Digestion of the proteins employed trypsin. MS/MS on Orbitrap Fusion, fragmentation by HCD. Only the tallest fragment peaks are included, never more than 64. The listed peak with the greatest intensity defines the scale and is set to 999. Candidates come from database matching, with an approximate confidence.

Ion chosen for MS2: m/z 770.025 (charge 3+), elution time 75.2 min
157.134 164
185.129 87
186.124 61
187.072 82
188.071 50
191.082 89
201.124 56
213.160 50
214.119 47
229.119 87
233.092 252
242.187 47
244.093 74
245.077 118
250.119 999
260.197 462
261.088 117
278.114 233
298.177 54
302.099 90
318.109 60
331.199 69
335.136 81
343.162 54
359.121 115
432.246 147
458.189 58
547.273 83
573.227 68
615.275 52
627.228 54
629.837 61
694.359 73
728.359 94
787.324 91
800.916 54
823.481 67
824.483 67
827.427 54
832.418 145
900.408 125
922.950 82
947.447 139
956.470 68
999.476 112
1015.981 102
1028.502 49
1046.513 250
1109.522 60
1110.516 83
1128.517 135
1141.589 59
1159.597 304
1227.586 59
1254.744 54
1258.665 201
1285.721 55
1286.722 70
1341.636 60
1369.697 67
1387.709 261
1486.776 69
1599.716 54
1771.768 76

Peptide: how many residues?
20 residues long.

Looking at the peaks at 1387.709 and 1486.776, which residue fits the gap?
The distance between the peaks is 99.067, which fits the residue mass of valine (V), 99.068.

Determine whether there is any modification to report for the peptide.
Yes. To be listed: deamidation on N16.

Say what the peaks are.
260.197 y2 +IK
432.246 y4 +GD
547.273 y5 +N[+0.9840]
832.418 y7 +RE
947.447 y8 +D
1046.513 y9 +V
1159.597 y10 +I
1258.665 y11 +V
629.837 y11(2+)
1387.709 y12 +E
694.359 y12(2+)
1486.776 y13 +V
800.916 y14(2+) +N
922.950 y16(2+) +DE
1015.981 y18(2+) +GE
278.114 b2 +NY
335.136 b3 +G
242.187 y2-18
1028.502 y9-18
1141.589 y10-18
1369.697 y12-18
261.088 b2-17
318.109 b3-17
250.119 a2
186.124 internal-NV-28
187.072 internal-GE
201.124 internal-VE-28
213.160 internal-VI
214.119 internal-NV
229.119 internal-VE
244.093 internal-EN
245.077 internal-ED
302.099 internal-GED
343.162 internal-ENV
359.121 internal-DEN
458.189 internal-DENV

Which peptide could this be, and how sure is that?
NYGEDENVEVIVDREN[+0.9840]GDIK (99%)

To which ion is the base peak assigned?
The peak at m/z 250.119 is a2: the first 2 residues (NY), charge 1+, minus CO.

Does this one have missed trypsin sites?
1 left uncut: after R14.